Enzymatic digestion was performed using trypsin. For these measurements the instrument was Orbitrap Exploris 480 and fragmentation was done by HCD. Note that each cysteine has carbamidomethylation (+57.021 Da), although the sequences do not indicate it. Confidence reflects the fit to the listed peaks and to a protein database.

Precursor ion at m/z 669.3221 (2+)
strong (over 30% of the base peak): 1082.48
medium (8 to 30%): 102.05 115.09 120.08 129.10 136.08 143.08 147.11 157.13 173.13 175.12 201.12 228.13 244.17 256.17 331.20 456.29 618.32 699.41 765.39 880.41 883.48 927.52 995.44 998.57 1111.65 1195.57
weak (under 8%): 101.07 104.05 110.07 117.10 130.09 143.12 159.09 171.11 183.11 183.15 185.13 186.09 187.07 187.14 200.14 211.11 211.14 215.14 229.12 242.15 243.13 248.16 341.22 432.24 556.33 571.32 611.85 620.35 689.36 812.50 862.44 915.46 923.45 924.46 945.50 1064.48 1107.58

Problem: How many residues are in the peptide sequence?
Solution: 12 residues long.

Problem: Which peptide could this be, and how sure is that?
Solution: AAISDDFWTSPK
Confidence: 0.99

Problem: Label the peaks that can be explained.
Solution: 147.11 is y1 | 244.17 is y2 | 331.20 is y3 | 432.24 is y4 | 618.32 is y5 | 765.39 is y6 | 880.41 is y7 | 995.44 is y8 | 1082.48 is y9 | 1195.57 is y10 | 143.08 is b2 | 256.17 is b3 | 129.10 is y1-H2O | 130.09 is y1-NH3 | 115.09 is a2 | 157.13 is int(AI-CO) | 173.13 is int(IS-CO) | 183.11 is int(IS-H2O) | 185.13 is int(AI) | 201.12 is int(IS) | 120.08 is Imm-F | 159.09 is Imm-W

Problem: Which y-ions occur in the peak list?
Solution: y1, y2, y3, y4, y5, y6, y7, y8, y9 and y10.

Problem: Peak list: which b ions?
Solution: b2 and b3.

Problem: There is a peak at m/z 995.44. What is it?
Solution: m/z 995.44 is due to y8, that is, the last 8 residues (DDFWTSPK), charge 1+.